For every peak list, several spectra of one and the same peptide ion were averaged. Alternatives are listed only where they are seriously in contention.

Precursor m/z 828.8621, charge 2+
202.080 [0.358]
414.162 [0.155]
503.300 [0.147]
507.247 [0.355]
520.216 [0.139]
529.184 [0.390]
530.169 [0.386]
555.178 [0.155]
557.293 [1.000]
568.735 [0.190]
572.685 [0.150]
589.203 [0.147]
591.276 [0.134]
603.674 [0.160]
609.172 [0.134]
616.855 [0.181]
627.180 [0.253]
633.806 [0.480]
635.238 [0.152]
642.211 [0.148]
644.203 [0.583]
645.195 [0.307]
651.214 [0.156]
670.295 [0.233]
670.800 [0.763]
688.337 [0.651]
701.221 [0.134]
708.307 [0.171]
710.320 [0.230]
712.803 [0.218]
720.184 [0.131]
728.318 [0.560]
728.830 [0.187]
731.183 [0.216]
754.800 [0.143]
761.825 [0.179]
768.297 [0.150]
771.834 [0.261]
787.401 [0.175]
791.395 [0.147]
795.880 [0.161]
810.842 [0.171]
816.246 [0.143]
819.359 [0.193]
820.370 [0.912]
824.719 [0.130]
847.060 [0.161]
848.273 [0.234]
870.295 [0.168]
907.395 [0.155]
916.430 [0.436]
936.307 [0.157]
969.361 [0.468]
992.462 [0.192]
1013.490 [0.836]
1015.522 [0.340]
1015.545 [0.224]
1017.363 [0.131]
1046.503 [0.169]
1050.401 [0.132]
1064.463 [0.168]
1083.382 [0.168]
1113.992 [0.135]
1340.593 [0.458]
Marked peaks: 557.293 -> y5 | 688.337 -> y6 | 787.401 -> y7 | 916.430 -> y8 | 1013.490 -> y9 | 507.247 -> y9²⁺ | 1340.593 -> y12 | 670.800 -> y12²⁺ | 728.318 -> y13²⁺ | 771.834 -> y14²⁺ | 202.080 -> b2 | 414.162 -> b4 | 529.184 -> b5 | 644.203 -> b6 | 870.295 -> b8 | 969.361 -> b9 | 627.180 -> b6-NH3 | 1083.382 -> b10-NH3 | 645.195 -> b6 iso1 | 728.830 -> y13²⁺ iso1
Call: NSDPDDPEVMGPEVR (secure, 99%)
Monoisotopic mass: 1655.7097 Da; Explained intensity: 49%

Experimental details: The sample was taken from Zea mays. Fragmentation was done with CID.